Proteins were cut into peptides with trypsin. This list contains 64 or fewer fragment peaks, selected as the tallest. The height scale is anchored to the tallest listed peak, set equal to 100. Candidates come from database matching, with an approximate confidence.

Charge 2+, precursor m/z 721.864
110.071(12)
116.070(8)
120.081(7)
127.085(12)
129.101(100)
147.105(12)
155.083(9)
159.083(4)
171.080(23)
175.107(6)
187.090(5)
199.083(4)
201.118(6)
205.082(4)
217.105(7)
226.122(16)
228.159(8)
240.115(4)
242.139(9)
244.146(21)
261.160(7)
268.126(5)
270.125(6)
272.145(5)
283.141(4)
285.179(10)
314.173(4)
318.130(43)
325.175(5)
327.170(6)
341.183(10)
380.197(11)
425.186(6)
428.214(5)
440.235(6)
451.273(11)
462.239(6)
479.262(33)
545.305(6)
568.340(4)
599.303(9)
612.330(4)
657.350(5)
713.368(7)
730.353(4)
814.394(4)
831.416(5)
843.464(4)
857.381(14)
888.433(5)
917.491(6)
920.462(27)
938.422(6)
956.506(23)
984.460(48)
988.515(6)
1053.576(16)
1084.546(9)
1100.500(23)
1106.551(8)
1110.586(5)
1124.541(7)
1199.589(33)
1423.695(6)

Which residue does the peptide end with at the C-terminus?
Proline, written P.

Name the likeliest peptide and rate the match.
DKPNAGFTGPDVKP
Estimated probability: 99%
Alternative assignments: nothing close

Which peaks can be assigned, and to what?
{"116.07": "y1", "120.08": "immonium F", "226.12": "b2-H2O", "341.18": "b3", "612.33": "y6", "713.37": "precursor-NH3++", "730.35": "b7", "831.42": "b8", "888.43": "b9", "988.52": "y10", "1084.55": "y11-H2O", "1100.50": "b11", "1199.59": "b12"}

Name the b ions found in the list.
b3, b7, b8, b9, b11 and b12.

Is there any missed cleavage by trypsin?
No, none.

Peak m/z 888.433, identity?
The peak at m/z 888.433 is b9: the first 9 residues (DKPNAGFTG), charge 1+.